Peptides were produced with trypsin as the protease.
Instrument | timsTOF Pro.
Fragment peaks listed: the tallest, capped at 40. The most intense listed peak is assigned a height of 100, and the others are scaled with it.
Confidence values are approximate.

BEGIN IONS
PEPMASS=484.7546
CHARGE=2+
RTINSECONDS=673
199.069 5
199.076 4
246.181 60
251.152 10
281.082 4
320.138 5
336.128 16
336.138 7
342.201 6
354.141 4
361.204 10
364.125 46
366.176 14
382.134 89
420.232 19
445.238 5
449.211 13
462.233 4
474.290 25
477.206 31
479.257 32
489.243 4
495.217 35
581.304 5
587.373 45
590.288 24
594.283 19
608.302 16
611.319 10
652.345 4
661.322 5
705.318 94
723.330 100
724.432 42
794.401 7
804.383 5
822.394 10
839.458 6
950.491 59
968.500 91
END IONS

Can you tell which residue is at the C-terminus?
It is lysine (K).

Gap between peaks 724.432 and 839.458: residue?
The spacing comes out at 115.026. That corresponds to aspartate (D), residue mass 115.027.

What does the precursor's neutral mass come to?
M = (m/z − 1.00728) × 2 = 967.495 Da.

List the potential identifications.
#1 EDHILDVK	almost certain, 99%

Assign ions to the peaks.
246.18 -> y2 | 342.20 -> int. ILD | 354.14 -> a3 | 361.20 -> y3 | 364.13 -> b3-H2O | 366.18 -> int. DHI | 382.13 -> b3 | 420.23 -> y7(2+) | 474.29 -> y4 | 477.21 -> b4-H2O | 479.26 -> int. DHIL | 495.22 -> b4 | 587.37 -> y5 | 590.29 -> b5-H2O | 608.30 -> b5 | 705.32 -> b6-H2O | 723.33 -> b6 | 724.43 -> y6 | 794.40 -> a7 | 804.38 -> b7-H2O | 822.39 -> b7 | 839.46 -> y7 | 968.50 -> prec

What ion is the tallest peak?
At m/z 723.330: b6, corresponding to the first 6 residues (EDHILD), charge 1+.

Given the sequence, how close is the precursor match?
Compared with the calculated m/z (484.7560), the error amounts to -2.9 ppm.

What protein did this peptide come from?
Dihydrolipoyl dehydrogenase, mitochondrial (LPD1, P09624), residues 161 to 168.